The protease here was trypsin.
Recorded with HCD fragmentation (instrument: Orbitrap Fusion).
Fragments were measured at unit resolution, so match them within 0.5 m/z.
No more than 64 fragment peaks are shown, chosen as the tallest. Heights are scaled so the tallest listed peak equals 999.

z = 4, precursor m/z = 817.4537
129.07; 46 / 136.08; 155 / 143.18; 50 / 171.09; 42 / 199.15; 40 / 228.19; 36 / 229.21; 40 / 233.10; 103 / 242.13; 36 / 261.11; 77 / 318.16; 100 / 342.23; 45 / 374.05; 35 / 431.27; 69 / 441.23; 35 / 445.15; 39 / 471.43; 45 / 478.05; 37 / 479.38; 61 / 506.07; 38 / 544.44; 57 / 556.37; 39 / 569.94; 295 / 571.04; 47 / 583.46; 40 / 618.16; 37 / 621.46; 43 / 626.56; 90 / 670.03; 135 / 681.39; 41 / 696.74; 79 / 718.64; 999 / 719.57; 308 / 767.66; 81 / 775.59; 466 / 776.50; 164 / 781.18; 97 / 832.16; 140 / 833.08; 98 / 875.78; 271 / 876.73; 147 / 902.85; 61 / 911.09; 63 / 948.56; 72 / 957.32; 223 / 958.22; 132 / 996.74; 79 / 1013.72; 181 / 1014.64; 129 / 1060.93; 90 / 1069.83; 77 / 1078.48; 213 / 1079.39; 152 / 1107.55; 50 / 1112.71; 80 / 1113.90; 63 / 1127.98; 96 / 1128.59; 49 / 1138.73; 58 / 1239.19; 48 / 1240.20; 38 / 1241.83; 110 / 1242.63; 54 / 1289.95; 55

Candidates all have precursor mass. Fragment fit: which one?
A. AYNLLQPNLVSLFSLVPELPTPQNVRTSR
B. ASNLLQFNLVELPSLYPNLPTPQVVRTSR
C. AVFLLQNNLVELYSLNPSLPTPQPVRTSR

Which one? C, AVFLLQNNLVELYSLNPSLPTPQPVRTSR. b and y ions matched in the spectrum: 4 for A, 4 for B and 20 for C.

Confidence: 99%
Labelled peaks:
ion	m/z
y10	1138.73
y10^2+	569.94
y11^2+	626.56
y12^2+	670.03
y13^2+	718.64
y14^2+	775.59
y15^2+	832.16
y16^2+	875.78
y17^2+	957.32
y19^2+	1078.48
y20^2+	1127.98
b2	171.09
b3	318.16
b4	431.27
b5	544.44
b10	1112.71
b11	1241.83
b9-NH3	996.74
a2	143.18
b9 or y18^2+	1013.72
immonium Y	136.08